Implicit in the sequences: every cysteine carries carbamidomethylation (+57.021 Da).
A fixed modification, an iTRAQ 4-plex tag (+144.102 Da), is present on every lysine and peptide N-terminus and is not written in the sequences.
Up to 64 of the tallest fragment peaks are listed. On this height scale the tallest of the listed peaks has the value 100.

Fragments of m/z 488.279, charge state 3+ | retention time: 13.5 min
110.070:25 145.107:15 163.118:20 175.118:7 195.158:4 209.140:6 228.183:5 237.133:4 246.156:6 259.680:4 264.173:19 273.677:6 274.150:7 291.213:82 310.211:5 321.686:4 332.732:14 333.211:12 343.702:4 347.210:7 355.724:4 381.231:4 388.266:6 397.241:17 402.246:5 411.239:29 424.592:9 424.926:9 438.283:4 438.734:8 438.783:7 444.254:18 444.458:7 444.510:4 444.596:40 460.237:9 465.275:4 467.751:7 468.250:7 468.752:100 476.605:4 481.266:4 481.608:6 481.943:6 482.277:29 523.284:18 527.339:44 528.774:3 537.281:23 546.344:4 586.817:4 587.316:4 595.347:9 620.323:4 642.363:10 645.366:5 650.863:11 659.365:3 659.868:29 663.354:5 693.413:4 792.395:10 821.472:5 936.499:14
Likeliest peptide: EKFQDHVK
Assignment confidence: high, 90%
Close rivals: nothing close
Theoretical neutral mass: 1461.8305 Da
Backbone bonds with an ion: 7 of 7
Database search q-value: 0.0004
Protein's organism: Homo sapiens
Peaks accounted for: b5 2+ 468.752; y1 291.213; y3 527.339; b4 2+ 411.239; prec-H2O 3+ 482.277; imm(H) 110.070; b6 2+ 537.281; y3 2+ 264.173; whole tag 145.107; b5 936.499; y4 642.363; b5-NH3 2+ 460.237; y7 2+ 595.347; b1 274.150; b3 2+ 347.210; b2 2+ 273.677; a1 246.156; int. HV-CO 209.140; int. KFQD 663.354; b4 821.472; int. HV 237.133; b3 693.413; b2 546.344; b7 2+ M+1 587.316; b7 2+ 586.817; y4 2+ 321.686; b6-NH3 2+ 528.774

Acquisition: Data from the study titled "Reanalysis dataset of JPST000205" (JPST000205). The sample under study is from Homo sapiens. Experimental condition: strain: HCT116; material: cells; health: colorectal cancer; itraq mix: metastatic clone (116, 117) vs non-metastatic parent clone (114, 115). Digestion was done with trypsin. Acquired on LTQ Orbitrap Velos.